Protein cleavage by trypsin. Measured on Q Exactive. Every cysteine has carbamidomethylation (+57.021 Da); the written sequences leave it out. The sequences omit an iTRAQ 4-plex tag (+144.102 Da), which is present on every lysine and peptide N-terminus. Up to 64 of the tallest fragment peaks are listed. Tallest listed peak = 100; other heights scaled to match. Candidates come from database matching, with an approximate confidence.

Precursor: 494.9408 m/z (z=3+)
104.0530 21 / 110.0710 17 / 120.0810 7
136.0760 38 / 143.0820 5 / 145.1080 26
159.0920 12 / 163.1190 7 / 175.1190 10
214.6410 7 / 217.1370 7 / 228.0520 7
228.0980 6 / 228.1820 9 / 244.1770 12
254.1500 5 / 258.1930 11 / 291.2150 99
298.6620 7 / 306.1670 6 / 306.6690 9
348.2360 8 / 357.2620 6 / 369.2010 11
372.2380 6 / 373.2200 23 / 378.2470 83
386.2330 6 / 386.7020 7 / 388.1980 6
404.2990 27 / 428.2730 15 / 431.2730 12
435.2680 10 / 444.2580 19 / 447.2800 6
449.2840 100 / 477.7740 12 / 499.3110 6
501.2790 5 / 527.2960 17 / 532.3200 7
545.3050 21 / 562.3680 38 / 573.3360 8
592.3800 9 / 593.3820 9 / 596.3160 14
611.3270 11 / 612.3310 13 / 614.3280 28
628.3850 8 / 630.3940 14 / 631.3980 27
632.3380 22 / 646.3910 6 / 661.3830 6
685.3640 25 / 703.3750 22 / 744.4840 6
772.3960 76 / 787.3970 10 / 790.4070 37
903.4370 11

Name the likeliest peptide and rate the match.
IDATSASMLASK
How sure: confident

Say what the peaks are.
{"y1": 291.2150, "y2": 378.2470, "y3": 449.2840, "y4": 562.3680, "b1": 258.1930, "b2": 373.2200, "b3": 444.2580, "b4": 545.3050, "b5": 632.3380, "b6": 703.3750, "b7": 790.4070, "y3-H2O": 431.2730, "b4-H2O": 527.2960, "b5-H2O": 614.3280, "b6-H2O": 685.3640, "b7-H2O": 772.3960, "b8-H2O": 903.4370, "imm M": 104.0530, "tag ion": 145.1080}

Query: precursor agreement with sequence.
Theoretical m/z 494.9407; mass error +0.2 ppm.

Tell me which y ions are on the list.
y1, y2, y3 and y4.

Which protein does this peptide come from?
Protein disulfide-isomerase A4 (Pdia4, P08003), residues 113 to 124.